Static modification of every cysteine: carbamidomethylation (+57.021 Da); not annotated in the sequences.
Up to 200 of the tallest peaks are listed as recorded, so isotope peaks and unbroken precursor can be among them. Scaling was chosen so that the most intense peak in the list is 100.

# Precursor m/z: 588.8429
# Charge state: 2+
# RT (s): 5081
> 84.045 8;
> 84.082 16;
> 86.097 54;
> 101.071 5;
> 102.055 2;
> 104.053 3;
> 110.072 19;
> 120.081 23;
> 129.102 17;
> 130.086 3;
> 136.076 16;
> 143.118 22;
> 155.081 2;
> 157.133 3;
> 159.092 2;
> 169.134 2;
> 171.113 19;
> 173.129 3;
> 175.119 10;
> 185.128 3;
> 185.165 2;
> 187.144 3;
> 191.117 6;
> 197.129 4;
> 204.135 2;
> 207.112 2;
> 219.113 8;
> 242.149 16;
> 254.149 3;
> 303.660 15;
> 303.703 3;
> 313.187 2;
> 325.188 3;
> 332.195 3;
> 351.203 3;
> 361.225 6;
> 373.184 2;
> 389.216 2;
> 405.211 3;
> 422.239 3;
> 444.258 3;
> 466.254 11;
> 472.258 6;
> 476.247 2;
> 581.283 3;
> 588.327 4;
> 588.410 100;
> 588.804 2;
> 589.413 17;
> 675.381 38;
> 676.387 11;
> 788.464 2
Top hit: AVAFIPGVAFGK, 99%
Mods: none
Calculated mass: 1175.6703 Da
Protein's organism: Streptococcus mutans
Precursor neutral mass: 1175.671 Da
Fragment matches:
84.08	immonium K-NH3
86.10	immonium L/I
120.08	immonium F
129.10	y1-H2O+
130.09	y1-NH3+
143.12	a2+
155.08	int PG
171.11	b2+
191.12	int AF-CO
204.14	y2+
219.11	int AF
242.15	b3+
254.15	int PGV
325.19	int PGVA
332.20	int AFI
351.20	y3+
361.23	a4+
389.22	b4+
405.21	y4-NH3+
422.24	y4+
472.26	int PGVAF
675.38	y7+
676.39	y7+ 13C
788.46	y8+

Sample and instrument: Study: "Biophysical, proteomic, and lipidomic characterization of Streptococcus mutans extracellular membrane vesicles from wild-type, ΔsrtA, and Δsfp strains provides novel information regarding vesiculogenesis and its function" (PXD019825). Species of origin: Streptococcus mutans serotype C. Experimental condition: material: cytoplasmic membrane; medium: Terleckyj defined medium; genotype: wild type. The protease used was trypsin. The data come from Q Exactive HF.